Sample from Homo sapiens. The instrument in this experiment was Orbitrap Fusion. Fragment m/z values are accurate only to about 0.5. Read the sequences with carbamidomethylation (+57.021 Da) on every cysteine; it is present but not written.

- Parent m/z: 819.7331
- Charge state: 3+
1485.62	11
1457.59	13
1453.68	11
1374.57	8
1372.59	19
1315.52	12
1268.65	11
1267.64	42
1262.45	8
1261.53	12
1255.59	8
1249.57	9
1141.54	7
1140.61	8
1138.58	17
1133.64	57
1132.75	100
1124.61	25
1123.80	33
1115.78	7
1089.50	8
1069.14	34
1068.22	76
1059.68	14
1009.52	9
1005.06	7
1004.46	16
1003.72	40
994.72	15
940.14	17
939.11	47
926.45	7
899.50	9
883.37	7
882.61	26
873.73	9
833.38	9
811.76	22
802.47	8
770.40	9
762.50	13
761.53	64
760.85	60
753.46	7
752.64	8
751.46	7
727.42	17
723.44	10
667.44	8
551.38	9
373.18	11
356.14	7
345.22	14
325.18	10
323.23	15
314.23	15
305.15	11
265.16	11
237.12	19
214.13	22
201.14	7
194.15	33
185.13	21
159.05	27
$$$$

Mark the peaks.
185.13 is y1+, 194.15 is b2+, 305.15 is b3-H2O+, 314.23 is y2+, 323.23 is b3+, 723.44 is b12++, 760.85 is y12++, 770.40 is y6+, 882.61 is y14++, 899.50 is y7+, 939.11 is y15++, 1003.72 is y16++, 1068.22 is y17++, 1132.75 is y18++, 1140.61 is y9+, 1141.54 is y9+ isotope, 1255.59 is y10+

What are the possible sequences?
GK[+8.0142]EEELQDVR[+10.0083]DQLEQAQEER[+10.0083] 99%

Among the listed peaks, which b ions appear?
b2, b3 and b12.

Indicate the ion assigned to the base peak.
The signal at m/z 1132.75 is annotated y18++: the last 18 residues (EEELQDVRDQLEQAQEER), charge 2+.

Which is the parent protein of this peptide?
GRIP1-associated protein 1 (GRIPAP1, Q4V328), residues 560 to 579.

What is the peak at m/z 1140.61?
m/z 1140.61 is assigned as y9+, that is, the last 9 residues (QLEQAQEER), charge 1+.